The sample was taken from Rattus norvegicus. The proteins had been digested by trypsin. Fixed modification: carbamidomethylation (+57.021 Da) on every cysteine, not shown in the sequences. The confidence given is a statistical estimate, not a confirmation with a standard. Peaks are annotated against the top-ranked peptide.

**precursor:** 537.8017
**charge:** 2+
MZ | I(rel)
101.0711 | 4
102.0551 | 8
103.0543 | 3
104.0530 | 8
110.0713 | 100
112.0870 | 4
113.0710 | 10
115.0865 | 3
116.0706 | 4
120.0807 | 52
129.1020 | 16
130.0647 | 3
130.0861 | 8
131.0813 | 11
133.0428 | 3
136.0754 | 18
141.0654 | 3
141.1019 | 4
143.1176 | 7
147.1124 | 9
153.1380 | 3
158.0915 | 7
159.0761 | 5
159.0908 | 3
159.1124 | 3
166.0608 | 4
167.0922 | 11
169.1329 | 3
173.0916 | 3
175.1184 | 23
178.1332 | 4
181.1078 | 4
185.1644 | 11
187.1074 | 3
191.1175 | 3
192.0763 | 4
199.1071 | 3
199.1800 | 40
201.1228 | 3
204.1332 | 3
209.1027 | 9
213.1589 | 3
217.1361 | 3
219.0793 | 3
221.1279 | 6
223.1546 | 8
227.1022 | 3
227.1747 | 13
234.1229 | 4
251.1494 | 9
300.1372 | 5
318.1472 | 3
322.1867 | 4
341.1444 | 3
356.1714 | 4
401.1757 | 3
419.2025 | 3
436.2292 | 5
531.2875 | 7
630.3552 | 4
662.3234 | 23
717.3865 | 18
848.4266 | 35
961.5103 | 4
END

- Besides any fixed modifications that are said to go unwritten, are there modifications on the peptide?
  Modifications to report: none.

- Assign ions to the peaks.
  102.0551 -> E immonium | 104.0530 -> M immonium | 112.0870 -> R-NH3 immonium | 158.0915 -> y1-NH3 | 175.1184 -> y1 | 199.1800 -> a2 | 227.1747 -> b2 | 300.1372 -> MSV-H2O internal | 318.1472 -> MSV internal | 401.1757 -> y3-NH3 | 531.2875 -> y4 | 630.3552 -> y5 | 717.3865 -> y6 | 848.4266 -> y7 | 961.5103 -> y8

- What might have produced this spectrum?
  - IIMSVLNER [99%]

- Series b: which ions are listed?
  b2.